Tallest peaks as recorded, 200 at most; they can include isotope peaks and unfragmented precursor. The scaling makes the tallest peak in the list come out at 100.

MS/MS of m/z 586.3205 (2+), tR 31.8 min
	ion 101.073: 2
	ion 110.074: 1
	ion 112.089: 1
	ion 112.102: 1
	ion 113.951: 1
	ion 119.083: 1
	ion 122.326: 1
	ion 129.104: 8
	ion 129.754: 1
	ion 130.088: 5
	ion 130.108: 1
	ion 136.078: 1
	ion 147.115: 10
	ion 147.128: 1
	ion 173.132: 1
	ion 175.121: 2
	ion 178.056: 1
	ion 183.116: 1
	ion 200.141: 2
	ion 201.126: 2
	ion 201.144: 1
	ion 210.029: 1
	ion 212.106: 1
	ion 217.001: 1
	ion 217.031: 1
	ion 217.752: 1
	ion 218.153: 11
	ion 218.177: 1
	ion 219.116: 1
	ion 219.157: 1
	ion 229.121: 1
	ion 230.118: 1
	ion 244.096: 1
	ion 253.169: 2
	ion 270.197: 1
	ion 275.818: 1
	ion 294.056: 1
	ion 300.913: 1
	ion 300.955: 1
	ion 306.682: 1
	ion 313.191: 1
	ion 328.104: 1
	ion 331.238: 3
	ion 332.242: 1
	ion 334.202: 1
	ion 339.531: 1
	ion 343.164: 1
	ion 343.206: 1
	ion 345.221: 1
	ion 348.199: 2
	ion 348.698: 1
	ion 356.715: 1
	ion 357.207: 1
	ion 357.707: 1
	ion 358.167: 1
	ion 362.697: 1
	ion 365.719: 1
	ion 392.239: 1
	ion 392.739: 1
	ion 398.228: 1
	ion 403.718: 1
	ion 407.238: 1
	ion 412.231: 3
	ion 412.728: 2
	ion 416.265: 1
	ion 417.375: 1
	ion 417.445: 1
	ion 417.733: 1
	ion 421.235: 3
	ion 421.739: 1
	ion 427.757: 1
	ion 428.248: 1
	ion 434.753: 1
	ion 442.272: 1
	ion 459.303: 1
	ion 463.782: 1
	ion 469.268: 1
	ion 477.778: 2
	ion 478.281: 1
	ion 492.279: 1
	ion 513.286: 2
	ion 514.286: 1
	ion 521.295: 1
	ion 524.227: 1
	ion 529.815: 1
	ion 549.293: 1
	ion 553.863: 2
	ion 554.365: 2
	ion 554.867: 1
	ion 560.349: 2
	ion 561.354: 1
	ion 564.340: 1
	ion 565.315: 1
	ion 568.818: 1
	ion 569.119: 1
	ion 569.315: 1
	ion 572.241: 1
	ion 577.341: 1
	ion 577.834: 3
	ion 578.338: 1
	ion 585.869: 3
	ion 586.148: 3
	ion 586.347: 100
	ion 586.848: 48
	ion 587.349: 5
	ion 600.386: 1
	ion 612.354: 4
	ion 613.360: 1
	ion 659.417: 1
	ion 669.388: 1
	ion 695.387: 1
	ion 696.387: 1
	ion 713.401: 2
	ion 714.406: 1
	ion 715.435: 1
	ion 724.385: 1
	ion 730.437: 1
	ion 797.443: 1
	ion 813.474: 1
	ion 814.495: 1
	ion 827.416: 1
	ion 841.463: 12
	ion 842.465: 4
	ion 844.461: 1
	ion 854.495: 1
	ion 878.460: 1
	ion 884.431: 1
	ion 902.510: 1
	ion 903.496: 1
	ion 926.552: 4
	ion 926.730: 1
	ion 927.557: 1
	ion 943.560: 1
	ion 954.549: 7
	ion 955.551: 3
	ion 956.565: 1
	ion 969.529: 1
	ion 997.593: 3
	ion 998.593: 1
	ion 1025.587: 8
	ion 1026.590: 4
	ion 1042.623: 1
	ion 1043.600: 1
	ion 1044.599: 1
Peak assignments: 175.121 -> y1; 345.221 -> y3; 416.265 -> y4; 600.386 -> y6; 844.461 -> y8; 572.241 -> b5; 343.164 -> b6++; 827.416 -> b8; 884.431 -> b9; 492.279 -> y9-NH3++; 549.293 -> y10-NH3++; 112.089 -> imm. R-NH3
Assignment: GNREDLAAGIR
Match confidence: 0.90
Modified residues: none
Mass error: +13.6 ppm
Share of listed intensity explained: 2%
Bond coverage: 7 of 10
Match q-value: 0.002
Stretches of unproven order: G1-R3, E4-D5
Likely interfering peptide: IRNEVTQLAK (2+), giving 147.115 -> y1; 218.153 -> y2; 270.197 -> b2; 331.238 -> y3; 513.286 -> b4; 560.349 -> y5; 612.354 -> b5; 659.417 -> y6; 713.401 -> b6; 841.463 -> b7; 954.549 -> b8; 1025.587 -> b9

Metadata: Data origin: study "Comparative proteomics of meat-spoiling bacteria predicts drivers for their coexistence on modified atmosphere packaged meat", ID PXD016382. Recorded for this sample: material: bacterial cells; medium: meat simulation medium; time: exponential growth phase. Protease used: trypsin. Mass spectrometer Q Exactive HF-X, fragmentation HCD.